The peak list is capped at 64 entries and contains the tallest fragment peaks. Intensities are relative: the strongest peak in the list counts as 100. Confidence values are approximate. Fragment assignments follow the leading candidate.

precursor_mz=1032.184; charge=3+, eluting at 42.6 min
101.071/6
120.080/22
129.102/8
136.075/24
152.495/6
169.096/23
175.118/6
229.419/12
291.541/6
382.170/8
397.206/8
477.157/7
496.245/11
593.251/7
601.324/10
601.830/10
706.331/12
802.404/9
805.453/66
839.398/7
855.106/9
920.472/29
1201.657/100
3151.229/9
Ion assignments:
175.118 y1
496.245 y4
805.453 y7
920.472 y8
1201.657 y11
601.324 y11(2+)
593.251 b5
706.331 b6
477.157 b4-NH3
101.071 a1
169.096 internal PA
397.206 internal GELP
120.080 imm(F)
136.075 imm(Y)
601.830 y11(2+) iso1
Best candidate: QSYDVIINSTSASLDGELPAIDPVIFSSR
Est. probability: 90%
Explained intensity: 82%
Bonds covered: 7 of 28
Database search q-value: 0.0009
Source protein: Shikimate dehydrogenase (NADP(+)) (aroE, Q9KVT3)
Residues the ladder does not order: Q1-V5, I7-L18, P19-I21, P23-I25, F26-S28

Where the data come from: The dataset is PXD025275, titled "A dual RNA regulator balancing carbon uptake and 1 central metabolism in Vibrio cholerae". Organism(s): Vibrio cholerae O1 biovar El Tor str. N16961. Sample conditions: material: cell lysate immunoprecipitate; genotype: wild type with empty vector control; treatment: anti-FLAG pull-down; medium: LB; time: mid-log phase. Protein digestion was performed with trypsin. Instrument: Q Exactive Plus (fragmentation by HCD).